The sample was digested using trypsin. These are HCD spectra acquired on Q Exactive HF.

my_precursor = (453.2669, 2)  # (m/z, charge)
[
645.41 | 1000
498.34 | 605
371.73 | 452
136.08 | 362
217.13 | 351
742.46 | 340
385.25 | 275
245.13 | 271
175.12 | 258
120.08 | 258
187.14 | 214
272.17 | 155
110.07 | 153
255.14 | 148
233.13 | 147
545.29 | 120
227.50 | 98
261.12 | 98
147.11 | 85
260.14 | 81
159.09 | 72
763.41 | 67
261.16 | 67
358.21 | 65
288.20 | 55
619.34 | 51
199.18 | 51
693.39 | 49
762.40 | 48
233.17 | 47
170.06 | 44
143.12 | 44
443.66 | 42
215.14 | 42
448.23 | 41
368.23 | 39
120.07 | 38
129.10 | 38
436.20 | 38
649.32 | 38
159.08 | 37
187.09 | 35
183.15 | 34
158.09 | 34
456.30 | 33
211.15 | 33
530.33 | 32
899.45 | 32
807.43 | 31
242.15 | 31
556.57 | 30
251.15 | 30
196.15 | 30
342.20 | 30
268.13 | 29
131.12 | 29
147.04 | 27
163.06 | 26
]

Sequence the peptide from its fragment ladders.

The precursor, m/z 453.2669 with charge state 2+, has neutral mass 904.519 Da.

The y-ion series, read from the C-terminus, with a start of 19.018 (water plus a proton):
y1 175.12: +156.10 = R
y2 272.17: +97.05 = P
y3 385.25: +113.08 = L/I
y4 498.34: +113.09 = L/I
y5 645.41: +147.07 = F
y6 742.46: +97.05 = P
The whole peptide (MH+) lies 163.07 above the last y ion, matching Y

Peptide match YPFILPR; calc. mass 904.517 Da. The ladders do not distinguish L from I.

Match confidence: confident
Fragment ions:
  175.12 y1+
  272.17 y2+
  385.25 y3+
  498.34 y4+
  645.41 y5+
  742.46 y6+
  371.73 y6++
  261.12 b2+
  158.09 y1-NH3+
  255.14 y2-NH3+
  368.23 y3-NH3+
  233.13 a2+
  217.13 internal PF-CO
  233.17 internal FI-CO
  245.13 internal PF
  261.16 internal FI
  358.21 internal PFI
  120.08 imm. F
  136.08 imm. Y